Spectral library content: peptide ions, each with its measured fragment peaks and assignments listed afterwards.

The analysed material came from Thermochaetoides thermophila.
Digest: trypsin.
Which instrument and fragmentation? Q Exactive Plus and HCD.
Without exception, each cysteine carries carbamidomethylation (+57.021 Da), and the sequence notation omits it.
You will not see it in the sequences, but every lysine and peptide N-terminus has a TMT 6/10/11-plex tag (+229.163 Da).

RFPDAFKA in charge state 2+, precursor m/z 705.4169
• 110.071,109
• 120.081,120 (F immonium)
• 136.075,110
• 173.471,119
• 175.086,82
• 175.119,261
• 227.102,91
• 230.170,692 (whole tag)
• 248.180,258
• 284.123,101 (internal-PDA)
• 344.248,142
• 358.227,81
• 365.237,114
• 376.275,260
• 386.270,251 (b1)
• 443.316,107
• 471.311,472
• 477.322,291
• 510.773,105
• 532.280,148
• 540.299,76
• 542.384,77
• 567.816,85
• 570.380,798
• 576.393,98
• 581.812,84
• 596.246,104
• 619.352,80
• 627.860,101
• 658.337,118
• 660.897,89 (b7^2)
• 661.378,145
• 665.417,575 (y4)
• 669.900,212
• 677.362,105
• 690.436,155
• 693.297,886
• 696.410,137 (p-H2O^2)
• 696.907,1000 (p-NH3^2)
• 728.393,116 (b4-NH3)
• 745.418,592 (b4)
• 751.404,132
• 757.398,118
• 792.419,172
• 796.474,145
• 837.425,94
• 853.497,381
• 877.496,243 (y6)
• 888.437,94
• 952.568,109
• 1002.546,110
• 1023.536,83
• 1024.565,226 (y7)
• 1180.675,116
• 1181.577,102
• 1236.696,81
• 1237.690,122
• 1238.699,132
• 1251.572,140
• 1252.706,193
• 1253.614,237
• 1254.731,431
• 1255.723,646
• 1256.651,208
Confidence in the match: fairly high

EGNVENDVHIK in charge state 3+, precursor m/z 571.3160
• 102.055,39 (E immonium)
• 109.717,24
• 110.071,431 (H immonium)
• 166.061,34
• 173.464,33
• 209.139,20 (internal-VH-CO)
• 220.108,31
• 223.155,80 (internal-HI-CO)
• 226.082,21
• 230.077,68 (internal-ND)
• 230.170,143 (whole tag)
• 237.134,89 (internal-VH)
• 248.180,42
• 251.149,59 (internal-HI)
• 292.665,23
• 313.210,28
• 313.712,542 (y3^2)
• 341.108,28 (internal-END-H2O)
• 359.119,33 (internal-END)
• 359.212,49 (b1)
• 363.246,139 (y4^2)
• 375.272,32
• 376.275,723 (y1)
• 379.697,24
• 477.782,55 (y6^2)
• 488.356,44
• 489.359,939 (y2)
• 494.232,75
• 499.342,33
• 530.276,257 (b3)
• 539.818,37
• 549.333,30
• 565.313,61 (p-H2O^3)
• 565.643,98 (p-NH3^3)
• 590.298,21
• 598.297,30
• 601.349,81 (a4)
• 603.784,21 (b9-NH3^2)
• 612.295,160 (b9^2)
• 625.416,25
• 626.417,577 (y3)
• 629.344,356 (b4)
• 632.308,20
• 636.402,22
• 668.834,22 (b10^2)
• 725.486,62 (y4)
• 730.393,29 (a5)
• 758.387,284 (b5)
• 769.396,20
• 775.412,21
• 777.408,25
• 777.907,69
• 779.413,79
• 840.513,36 (y5)
• 872.430,71 (b6)
• 915.470,29
• 954.557,40 (y6)
• 969.442,22 (b7-H2O)
• 970.432,66 (b7-NH3)
• 986.452,46
• 987.456,1000 (b7)
• 1058.531,40 (a8)
• 1069.502,28 (b8-NH3)
• 1086.525,381 (b8)
Confidence in the match: high